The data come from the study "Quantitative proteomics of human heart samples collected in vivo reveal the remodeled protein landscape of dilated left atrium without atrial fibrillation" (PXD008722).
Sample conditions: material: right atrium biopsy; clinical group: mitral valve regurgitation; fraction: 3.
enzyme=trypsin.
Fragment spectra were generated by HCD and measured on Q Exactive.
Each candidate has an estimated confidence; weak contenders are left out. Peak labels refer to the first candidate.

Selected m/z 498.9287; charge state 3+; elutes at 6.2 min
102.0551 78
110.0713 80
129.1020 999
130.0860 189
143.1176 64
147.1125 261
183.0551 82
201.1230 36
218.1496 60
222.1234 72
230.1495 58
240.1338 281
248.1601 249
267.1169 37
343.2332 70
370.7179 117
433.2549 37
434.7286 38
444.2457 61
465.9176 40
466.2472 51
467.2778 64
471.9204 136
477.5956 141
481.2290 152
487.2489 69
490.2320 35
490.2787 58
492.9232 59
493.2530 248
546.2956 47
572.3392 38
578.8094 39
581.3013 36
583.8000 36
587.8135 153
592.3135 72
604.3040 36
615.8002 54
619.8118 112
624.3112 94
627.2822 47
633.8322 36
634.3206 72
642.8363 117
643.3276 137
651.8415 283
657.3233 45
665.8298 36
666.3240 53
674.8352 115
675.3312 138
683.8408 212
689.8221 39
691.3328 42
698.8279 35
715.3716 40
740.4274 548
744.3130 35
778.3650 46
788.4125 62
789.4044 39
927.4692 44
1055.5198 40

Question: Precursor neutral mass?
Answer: Applying (m/z − 1.00728) × 3 yields 1493.764 Da.

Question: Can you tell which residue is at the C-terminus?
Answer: Lysine, K.

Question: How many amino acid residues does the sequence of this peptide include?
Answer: Peptide length = 12 residues.

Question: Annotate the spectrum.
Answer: immonium E = 102.0551, y(1)-H2O = 129.1020, y(1)-NH3 = 130.0860, y(1) = 147.1125, y(2)-H2O = 230.1495, b(2)-NH3 = 240.1338, y(2) = 248.1601, p-CH4SO^3+ = 477.5956, p-H2O^3+ = 492.9232, p-NH3^3+ = 493.2530, y(9)^2+ = 546.2956, y(10)-CH4SO^2+ = 587.8135, b(10)-NH3^2+ = 615.8002, y(10)^2+ = 619.8118, b(10)^2+ = 624.3112, y(11)-CH4SO^2+ = 651.8415, b(11)-H2O^2+ = 665.8298, b(11)-NH3^2+ = 666.3240, b(11)^2+ = 674.8352, y(11)-NH3^2+ = 675.3312, y(11)^2+ = 683.8408, y(7) = 788.4125

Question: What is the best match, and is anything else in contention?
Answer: KQM[Oxidation]FRPGKEETK
Reliability: confident

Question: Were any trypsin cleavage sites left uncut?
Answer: 2, C-terminal to K1 and K8.

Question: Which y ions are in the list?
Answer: y1, y2, y7, y9, y10 and y11.

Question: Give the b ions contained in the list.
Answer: b10 and b11.

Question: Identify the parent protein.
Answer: Synaptopodin 2-like protein (SYNPO2L, Q9H987), residues 634 to 645.